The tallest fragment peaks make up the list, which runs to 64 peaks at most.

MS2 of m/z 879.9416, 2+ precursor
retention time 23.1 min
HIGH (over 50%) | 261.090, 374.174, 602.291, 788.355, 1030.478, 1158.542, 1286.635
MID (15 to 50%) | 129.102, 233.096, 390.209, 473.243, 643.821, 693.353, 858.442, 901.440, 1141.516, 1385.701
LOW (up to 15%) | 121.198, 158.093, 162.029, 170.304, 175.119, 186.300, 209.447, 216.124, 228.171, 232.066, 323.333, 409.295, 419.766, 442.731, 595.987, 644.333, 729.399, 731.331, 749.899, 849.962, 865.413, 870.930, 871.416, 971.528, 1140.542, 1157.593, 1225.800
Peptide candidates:
1. MEIVKQELGEPDASGR (99%)
Modified residues: none
Monoisotopic mass: 1757.8618 Da
Error: +3.9 ppm
Share of listed intensity explained: 85%
Cleavages seen: 11 of 15
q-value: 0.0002
Protein match: Glutamate synthase (NADPH), homotetrameric (gltA, B0MGB5)
Measured neutral mass: 1757.869 Da
Order not shown by the fragments: M1-E2, P11-D12, A13-G15
Assignments: 175.12 -> y1 | 390.21 -> y4 | 602.29 -> y6 | 731.33 -> y7 | 788.36 -> y8 | 901.44 -> y9 | 1030.48 -> y10 | 1158.54 -> y11 | 1286.64 -> y12 | 643.82 -> y12^2+ | 1385.70 -> y13 | 693.35 -> y13^2+ | 749.90 -> y14^2+ | 261.09 -> b2 | 374.17 -> b3 | 473.24 -> b4 | 729.40 -> b6 | 858.44 -> b7 | 971.53 -> b8 | 1157.59 -> b10 | 158.09 -> y1-NH3 | 1141.52 -> y11-NH3 | 233.10 -> a2 | 870.93 -> precursor-H2O^2+ | 871.42 -> precursor-NH3^2+ | 228.17 -> int(VK)

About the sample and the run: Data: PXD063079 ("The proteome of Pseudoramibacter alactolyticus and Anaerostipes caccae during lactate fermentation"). Organisms in this study: Anaerostipes caccae and Pseudoramibacter alactolyticus. Conditions of this sample: material: cells; time: mid-exponential phase. Protein cleavage by trypsin. Measured on Q Exactive (HCD).